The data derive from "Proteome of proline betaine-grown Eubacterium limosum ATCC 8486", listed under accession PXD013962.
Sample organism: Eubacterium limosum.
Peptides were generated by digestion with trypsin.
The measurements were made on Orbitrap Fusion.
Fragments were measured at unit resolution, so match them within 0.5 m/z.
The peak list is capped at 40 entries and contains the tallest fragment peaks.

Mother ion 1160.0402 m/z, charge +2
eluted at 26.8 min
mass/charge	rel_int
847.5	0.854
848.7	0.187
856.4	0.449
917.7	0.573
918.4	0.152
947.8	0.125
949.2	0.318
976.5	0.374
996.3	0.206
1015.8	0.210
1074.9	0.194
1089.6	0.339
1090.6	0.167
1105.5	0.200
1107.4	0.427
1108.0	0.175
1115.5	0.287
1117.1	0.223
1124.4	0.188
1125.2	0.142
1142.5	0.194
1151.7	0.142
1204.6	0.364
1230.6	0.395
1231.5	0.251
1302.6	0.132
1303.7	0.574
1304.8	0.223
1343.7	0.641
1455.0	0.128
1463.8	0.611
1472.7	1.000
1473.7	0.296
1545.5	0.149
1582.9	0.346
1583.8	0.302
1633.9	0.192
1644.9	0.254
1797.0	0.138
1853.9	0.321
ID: AVASHGYGIC[+57.0215]VDIEPQSQMEK [almost certain]
Modifications: carbamidomethylation on C10 | Chemical formula: C98H155N27O34S2 | Calculated mass: 2318.0671 Da | Precursor mass error: -0.5 ppm | Explained intensity: 61% | Observed mass: 2318.066 Da | Residues whose order the peaks leave open: A1-V2, A3-S4, G8-I9, P15-K21
Matched peaks:
| m/z | ion |
|---|---|
| 847.5 | y7 |
| 856.4 | b9 |
| 976.5 | y8 |
| 996.3 | y17(2+) |
| 1074.9 | y19(2+) |
| 1089.6 | y9 |
| 1090.6 | y9 M+1 |
| 1204.6 | y10 |
| 1230.6 | b12 |
| 1231.5 | b12 M+1 |
| 1303.7 | y11 |
| 1304.8 | y11 M+1 |
| 1343.7 | b13 |
| 1463.8 | y12 |
| 1472.7 | b14 |
| 1473.7 | b14 M+1 |
| 1633.9 | y14 |
| 1797.0 | y15 |
| 1853.9 | y16 |